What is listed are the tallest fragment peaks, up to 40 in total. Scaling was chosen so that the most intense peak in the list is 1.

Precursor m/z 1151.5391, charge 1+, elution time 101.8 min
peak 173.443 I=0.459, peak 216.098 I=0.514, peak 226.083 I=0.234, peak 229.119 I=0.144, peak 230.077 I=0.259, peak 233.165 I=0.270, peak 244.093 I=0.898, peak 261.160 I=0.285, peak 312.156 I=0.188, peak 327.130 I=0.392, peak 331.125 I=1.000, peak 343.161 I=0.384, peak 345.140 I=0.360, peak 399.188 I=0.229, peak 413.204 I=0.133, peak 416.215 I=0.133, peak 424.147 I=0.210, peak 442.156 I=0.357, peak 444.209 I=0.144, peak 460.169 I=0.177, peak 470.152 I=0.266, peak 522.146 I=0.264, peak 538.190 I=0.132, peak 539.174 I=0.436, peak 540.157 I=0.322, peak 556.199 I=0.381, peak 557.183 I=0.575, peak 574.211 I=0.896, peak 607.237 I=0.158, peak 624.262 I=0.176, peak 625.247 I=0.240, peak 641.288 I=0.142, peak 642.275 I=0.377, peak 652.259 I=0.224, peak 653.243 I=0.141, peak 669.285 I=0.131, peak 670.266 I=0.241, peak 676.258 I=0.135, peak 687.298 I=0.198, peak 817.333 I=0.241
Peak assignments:
  331.125 internal TND
  244.093 b2
  574.211 b5
  557.183 b5-NH3
  216.098 a2
  343.161 internal NDI
  556.199 b5-H2O
  345.140 b3
  442.156 b4-NH3
  670.266 b6-NH3
  817.333 b7-NH3
  687.298 b6
  460.169 internal ETND
  444.209 internal TNDI
  669.285 b6-H2O
Interpretation: NETNDIFLW
Confidence: almost certain
Mods: none
Precursor mass error: +2.0 ppm
Intensity explained: 52%
Cleavages seen: 4 of 8
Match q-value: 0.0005
Taxon: Homo sapiens
Measured neutral mass: 1150.532 Da

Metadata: The sample under study is from Homo sapiens. Protease digestion: not performed. The instrument was Orbitrap Fusion.